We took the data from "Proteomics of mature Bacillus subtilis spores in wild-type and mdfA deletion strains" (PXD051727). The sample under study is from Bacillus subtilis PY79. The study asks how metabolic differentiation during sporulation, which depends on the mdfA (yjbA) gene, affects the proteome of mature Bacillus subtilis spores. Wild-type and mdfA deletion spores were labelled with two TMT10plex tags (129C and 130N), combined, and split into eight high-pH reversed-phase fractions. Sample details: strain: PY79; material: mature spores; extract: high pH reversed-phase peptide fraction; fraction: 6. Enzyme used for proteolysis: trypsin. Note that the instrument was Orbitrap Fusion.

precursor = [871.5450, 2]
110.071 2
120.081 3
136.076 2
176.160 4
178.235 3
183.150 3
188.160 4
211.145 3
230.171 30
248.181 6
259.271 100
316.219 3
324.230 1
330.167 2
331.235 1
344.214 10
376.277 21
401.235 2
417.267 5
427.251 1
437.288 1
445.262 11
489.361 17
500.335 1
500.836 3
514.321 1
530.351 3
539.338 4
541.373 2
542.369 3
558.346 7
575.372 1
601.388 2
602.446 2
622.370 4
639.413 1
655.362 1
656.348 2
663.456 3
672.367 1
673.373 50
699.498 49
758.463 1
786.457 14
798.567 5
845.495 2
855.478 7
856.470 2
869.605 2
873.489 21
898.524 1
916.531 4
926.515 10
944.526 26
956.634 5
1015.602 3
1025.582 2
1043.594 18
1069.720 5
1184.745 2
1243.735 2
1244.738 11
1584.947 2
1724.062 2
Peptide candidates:
  [+229.1629]-NTLDISAVPILK[+229.1629]: 0.99
Mods: a TMT 6/10/11-plex tag on the N-terminus and a TMT 6/10/11-plex tag on K12
Error: -0.0 ppm
Bond coverage: 11 of 11
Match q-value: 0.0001
Organism: Bacillus subtilis
Precursor neutral mass: 1741.075 Da
Stretches of unproven order: none
Identified fragments: y1+ 376.28 | y2+ 489.36 | y3+ 602.45 | y4+ 699.50 | y5+ 798.57 | y6+ 869.61 | y7+ 956.63 | y8+ 1069.72 | y9+ 1184.75 | b1+ 344.21 | b2+ 445.26 | b3+ 558.35 | b4+ 673.37 | b5+ 786.46 | b6+ 873.49 | b7+ 944.53 | b8+ 1043.59 | b2-H2O+ 427.25 | b4-H2O+ 655.36 | b4-NH3+ 656.35 | b6-H2O+ 855.48 | b6-NH3+ 856.47 | b7-H2O+ 926.52 | b8-H2O+ 1025.58 | a1+ 316.22 | a2+ 417.27 | a3+ 530.35 | a5+ 758.46 | a6+ 845.50 | a7+ 916.53 | a8+ 1015.60 | int(PI-CO) 183.15 | int(PI) 211.15 | int(PIL) 324.23 | int(TLD) 330.17 | whole tag 230.17